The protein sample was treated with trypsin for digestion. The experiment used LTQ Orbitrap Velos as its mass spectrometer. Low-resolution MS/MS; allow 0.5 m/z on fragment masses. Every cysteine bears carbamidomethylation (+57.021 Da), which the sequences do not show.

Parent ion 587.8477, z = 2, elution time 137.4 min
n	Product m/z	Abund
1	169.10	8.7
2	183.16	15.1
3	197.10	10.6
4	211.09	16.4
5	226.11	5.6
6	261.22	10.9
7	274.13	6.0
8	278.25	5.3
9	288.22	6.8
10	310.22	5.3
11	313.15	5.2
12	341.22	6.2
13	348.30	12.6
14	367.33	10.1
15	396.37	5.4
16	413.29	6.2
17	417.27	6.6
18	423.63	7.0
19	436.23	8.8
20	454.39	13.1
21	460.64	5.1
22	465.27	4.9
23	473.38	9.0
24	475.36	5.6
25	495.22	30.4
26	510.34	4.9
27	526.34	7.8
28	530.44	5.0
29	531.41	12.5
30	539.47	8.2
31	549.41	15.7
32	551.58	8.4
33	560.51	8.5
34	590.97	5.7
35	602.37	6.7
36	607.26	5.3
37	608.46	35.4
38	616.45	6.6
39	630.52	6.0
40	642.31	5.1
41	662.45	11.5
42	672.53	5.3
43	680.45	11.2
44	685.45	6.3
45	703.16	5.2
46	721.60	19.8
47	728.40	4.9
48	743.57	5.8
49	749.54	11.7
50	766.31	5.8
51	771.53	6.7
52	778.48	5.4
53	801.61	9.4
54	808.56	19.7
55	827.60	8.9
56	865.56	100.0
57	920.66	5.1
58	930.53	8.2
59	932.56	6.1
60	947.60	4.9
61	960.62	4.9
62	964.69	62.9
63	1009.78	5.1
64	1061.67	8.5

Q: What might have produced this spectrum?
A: LPVGSILFSNK, probability 99%

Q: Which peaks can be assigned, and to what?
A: 865.56 [y8], 964.69 [y9], 608.46 [y5], 495.22 [y4], 721.60 [y6], 808.56 [y7], 211.09 [b2], 549.41 [b6-H2O], 183.16 [a2], 454.39 [b5], 348.30 [y3], 531.41 [y10(2+)], 662.45 [b7-H2O], 680.45 [b7], 261.22 [y2], 367.33 [b4], 827.60 [b8], 1061.67 [y10], 539.47 [a6], 310.22 [b3], 947.60 [y9-NH3]

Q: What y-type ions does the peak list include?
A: y2, y3, y4, y5, y6, y7, y8, y9 and y10.